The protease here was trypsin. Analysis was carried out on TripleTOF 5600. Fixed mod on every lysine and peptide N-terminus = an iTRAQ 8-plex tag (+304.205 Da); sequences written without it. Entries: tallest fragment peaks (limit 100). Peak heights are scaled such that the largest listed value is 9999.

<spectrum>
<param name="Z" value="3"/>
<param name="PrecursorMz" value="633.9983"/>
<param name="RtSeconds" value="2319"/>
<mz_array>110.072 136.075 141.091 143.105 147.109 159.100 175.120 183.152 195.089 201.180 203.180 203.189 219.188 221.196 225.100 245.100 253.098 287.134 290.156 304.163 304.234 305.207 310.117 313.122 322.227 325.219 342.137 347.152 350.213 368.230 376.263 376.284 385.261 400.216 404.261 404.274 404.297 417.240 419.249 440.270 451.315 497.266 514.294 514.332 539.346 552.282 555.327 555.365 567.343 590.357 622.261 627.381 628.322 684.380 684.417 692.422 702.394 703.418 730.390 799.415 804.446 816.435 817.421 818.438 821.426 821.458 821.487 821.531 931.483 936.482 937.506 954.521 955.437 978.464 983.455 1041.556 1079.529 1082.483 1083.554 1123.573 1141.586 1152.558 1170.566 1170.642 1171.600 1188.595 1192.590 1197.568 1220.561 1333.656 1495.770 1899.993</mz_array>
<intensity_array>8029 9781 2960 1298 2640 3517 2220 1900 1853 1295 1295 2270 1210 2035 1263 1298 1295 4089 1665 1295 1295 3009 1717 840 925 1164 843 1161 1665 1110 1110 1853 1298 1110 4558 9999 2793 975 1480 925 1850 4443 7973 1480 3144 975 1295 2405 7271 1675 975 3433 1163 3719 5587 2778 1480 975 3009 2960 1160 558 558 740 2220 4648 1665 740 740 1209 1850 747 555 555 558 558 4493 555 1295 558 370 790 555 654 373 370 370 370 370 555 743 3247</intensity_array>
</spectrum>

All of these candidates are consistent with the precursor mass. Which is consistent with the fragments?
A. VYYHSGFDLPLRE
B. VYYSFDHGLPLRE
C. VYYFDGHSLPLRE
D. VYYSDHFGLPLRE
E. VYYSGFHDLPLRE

Select B (VYYSFDHGLPLRE). Matched b and y ions: 10 for A, 15 for B, 9 for C, 12 for D and 11 for E.

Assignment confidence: confident
Peak labels: 110.072: immonium H, 136.075: immonium Y, 195.089: internal HG, 287.134: y2-NH3, 304.163: y2, 305.207: tag ion, 310.117: internal DHG, 376.284: a1, 400.216: y3-NH3, 404.274: b1, 417.240: y3, 497.266: y4-NH3, 514.294: y4, 539.346: a2, 567.343: b2, 627.381: y5, 628.322: precursor-NH3^3, 684.417: y6, 702.394: a3, 730.390: b3, 799.415: b4-H2O, 804.446: y7-NH3, 817.421: b4, 821.458: y7, 936.482: y8, 1079.529: b6, 1083.554: y9, 1152.558: y10-H2O, 1170.566: y10, 1333.656: y11, 1899.993: precursor